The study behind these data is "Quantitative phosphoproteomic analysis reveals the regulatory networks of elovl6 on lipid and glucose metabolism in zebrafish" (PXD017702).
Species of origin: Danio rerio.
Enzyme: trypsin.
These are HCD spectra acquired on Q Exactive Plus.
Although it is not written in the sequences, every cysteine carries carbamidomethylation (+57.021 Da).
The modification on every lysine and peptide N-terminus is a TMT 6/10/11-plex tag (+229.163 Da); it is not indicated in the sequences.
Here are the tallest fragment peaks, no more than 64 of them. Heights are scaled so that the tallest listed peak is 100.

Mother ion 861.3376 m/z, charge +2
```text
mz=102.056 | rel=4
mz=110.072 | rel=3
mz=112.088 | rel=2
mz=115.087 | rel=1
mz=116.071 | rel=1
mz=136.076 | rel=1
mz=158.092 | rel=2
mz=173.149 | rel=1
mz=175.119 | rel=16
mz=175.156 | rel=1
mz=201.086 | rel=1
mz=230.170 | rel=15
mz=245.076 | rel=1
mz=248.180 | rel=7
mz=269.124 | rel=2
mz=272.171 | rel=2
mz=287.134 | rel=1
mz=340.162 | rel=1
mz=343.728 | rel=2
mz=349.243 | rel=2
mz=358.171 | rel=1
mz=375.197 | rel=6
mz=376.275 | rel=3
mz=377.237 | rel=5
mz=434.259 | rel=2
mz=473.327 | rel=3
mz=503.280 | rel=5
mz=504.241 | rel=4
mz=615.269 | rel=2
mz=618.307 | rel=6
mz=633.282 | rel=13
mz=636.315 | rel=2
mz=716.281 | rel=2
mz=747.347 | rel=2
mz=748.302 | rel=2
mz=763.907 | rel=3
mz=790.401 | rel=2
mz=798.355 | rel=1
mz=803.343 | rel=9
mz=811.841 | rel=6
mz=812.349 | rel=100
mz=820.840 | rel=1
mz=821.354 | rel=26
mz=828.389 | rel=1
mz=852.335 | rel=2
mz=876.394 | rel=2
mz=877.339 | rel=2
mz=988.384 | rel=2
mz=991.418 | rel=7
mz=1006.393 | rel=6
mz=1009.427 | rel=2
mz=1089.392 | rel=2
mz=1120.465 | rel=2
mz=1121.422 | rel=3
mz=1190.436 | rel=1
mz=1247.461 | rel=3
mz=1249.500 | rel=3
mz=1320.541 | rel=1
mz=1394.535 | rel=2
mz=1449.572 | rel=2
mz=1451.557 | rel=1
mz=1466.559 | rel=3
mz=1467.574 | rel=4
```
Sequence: FGS(+79.97)DEEDEEAER [0.99]
Mods: phosphorylation on S3
Chemical formula: C64[13C]4H102N16[15N]O33P
Calculated monoisotopic mass: 1720.6668 Da
Matched intensity: 71%
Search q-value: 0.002
Protein: Eukaryotic translation elongation factor 1 delta a (Guanine nucleotide exchange protein) isoform X1 (eef1da, A0A8M6Z1P2)
Taxon: Danio rerio
Observed mass: 1720.661 Da
Termini: one end was not made by the enzyme
Order not shown by the fragments: A10-E11
What each peak is: imm. E = 102.06; imm. R-NH3 = 112.09; y1-NH3 = 158.09; y1 = 175.12; internal-EA = 201.09; tag ion = 230.17; internal-DE = 245.08; y2-NH3 = 287.13; a1 = 349.24; y3-NH3 = 358.17; y3 = 375.20; b1 = 377.24; b2 = 434.26; b3-H3PO4 = 503.28; y4 = 504.24; y5-H2O = 615.27; b4-H3PO4 = 618.31; y5 = 633.28; b4 = 716.28; b5-H3PO4 = 747.35; y6 = 748.30; prec-H3PO4++ = 812.35; prec-H2O++ = 852.34; b6-H3PO4 = 876.39; y8-H2O = 988.38; b7-H3PO4 = 991.42; y8 = 1006.39; b7 = 1089.39; b8-H3PO4 = 1120.47; y9 = 1121.42; y10-H3PO4 = 1190.44; y11-H3PO4 = 1247.46; b9-H3PO4 = 1249.50; b10-H3PO4 = 1320.54; b11-H3PO4 = 1449.57